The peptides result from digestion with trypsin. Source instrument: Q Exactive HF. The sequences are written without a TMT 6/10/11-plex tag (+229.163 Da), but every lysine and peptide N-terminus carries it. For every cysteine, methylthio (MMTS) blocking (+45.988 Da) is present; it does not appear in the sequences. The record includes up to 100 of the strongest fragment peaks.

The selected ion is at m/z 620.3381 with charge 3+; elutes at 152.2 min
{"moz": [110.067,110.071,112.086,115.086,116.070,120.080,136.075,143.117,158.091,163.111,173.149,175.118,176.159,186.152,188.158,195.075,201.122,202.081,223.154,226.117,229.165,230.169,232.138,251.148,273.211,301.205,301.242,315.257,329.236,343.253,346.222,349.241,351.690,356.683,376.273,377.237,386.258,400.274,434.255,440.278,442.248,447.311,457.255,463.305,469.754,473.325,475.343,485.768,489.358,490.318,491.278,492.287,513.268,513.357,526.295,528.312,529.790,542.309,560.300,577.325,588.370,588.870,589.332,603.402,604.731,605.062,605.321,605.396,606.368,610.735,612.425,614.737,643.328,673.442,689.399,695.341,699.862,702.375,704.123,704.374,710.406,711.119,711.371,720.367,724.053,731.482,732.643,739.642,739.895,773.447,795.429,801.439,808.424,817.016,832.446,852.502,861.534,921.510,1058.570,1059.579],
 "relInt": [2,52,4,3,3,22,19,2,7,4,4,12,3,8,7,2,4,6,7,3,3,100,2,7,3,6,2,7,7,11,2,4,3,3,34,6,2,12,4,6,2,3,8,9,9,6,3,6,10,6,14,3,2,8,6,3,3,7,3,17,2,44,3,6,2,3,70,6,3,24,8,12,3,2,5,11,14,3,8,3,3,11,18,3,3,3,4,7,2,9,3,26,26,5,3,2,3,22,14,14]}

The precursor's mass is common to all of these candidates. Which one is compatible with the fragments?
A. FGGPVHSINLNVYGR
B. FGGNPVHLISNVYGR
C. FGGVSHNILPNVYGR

B (FGGNPVHLISNVYGR). b and y ion matches: 5 for A, 15 for B and 5 for C.

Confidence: confident
Interpreted peaks:
cleaved tag: 230.169
b4: 605.321
immonium H: 110.071
b6: 801.439
y7: 808.424
y8: 921.510
immonium F: 120.080
immonium Y: 136.075
a4: 577.325
y9 isotope: 1059.579
b3: 491.278
y9: 1058.570
y1: 175.118
y6: 695.341
a6: 773.447
b7 2+: 469.754
y1-NH3: 158.091
b8 2+: 526.295
b1: 377.237
immonium R-NH3: 112.086
a1: 349.241
b2: 434.255
b5: 702.375
y13-H2O 2+: 704.374
y9 2+: 529.790
y2: 232.138